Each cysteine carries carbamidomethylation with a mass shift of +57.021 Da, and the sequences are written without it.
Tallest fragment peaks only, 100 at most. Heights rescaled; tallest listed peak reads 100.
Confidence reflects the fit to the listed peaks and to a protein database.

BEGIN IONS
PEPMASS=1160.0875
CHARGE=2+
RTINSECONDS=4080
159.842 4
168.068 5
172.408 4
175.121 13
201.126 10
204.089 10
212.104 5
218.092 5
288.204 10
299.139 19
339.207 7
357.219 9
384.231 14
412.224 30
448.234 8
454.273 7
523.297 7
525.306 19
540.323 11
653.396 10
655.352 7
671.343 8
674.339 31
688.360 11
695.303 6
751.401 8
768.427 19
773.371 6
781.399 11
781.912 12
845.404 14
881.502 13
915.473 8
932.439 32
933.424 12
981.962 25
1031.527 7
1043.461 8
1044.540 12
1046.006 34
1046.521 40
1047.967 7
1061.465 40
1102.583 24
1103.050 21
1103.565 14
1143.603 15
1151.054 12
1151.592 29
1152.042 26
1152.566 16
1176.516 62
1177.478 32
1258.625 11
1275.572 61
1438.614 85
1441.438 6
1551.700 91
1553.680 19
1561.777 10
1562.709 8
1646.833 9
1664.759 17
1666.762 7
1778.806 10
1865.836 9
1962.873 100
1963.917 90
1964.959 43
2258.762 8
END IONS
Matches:
  DLKPSNILYVDESGNPECLR - high
Elemental formula: C99H159N27O35S
Precursor error: +16.9 ppm
Matched intensity: 47%
Bonds covered: 16 of 19
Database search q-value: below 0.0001
Protein match: Ribosomal protein S6 kinase alpha-1 (RPS6KA1, Q15418)
Residues: 535-554
Taxon: Homo sapiens
Precursor neutral mass: 2318.160 Da
What each peak is:
| m/z | ion |
|---|---|
| 175.12 | y1 +R |
| 288.20 | y2 +L |
| 448.23 | y3 +C |
| 674.34 | y5 +PE |
| 845.40 | y7 +GN |
| 932.44 | y8 +S |
| 1061.47 | y9 +E |
| 1176.52 | y10 +D |
| 1275.57 | y11 +V |
| 1438.61 | y12 +Y |
| 1551.70 | y13 +L |
| 1778.81 | y15 +NI |
| 1865.84 | y16 +S |
| 933.42 | y16 2+ |
| 981.96 | y17 2+ +P |
| 1046.01 | y18 2+ +K |
| 357.22 | b3 +DLK |
| 454.27 | b4 +P |
| 655.35 | b6 +SN |
| 768.43 | b7 +I |
| 881.50 | b8 +L |
| 1043.46 | y9-H2O |
| 339.21 | b3-H2O |
| 523.30 | b5-H2O |
| 751.40 | b7-NH3 |
| 201.13 | a2 |
| 1151.05 | prec-H2O 2+ |
| 212.10 | NP internal |
| 525.31 | PSNIL internal |

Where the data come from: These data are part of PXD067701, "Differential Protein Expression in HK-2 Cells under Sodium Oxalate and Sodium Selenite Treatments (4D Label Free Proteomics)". organism=Homo sapiens. Human proximal tubular HK-2 cells were exposed to sodium oxalate (with sodium selenite also studied) to investigate oxalate-induced injury and ferroptosis by label-free proteomics. These runs hold untreated HK-2 cells and sodium oxalate-treated cells, three replicates each. The proteins had been digested by trypsin. Which instrument and fragmentation? Q Exactive and HCD.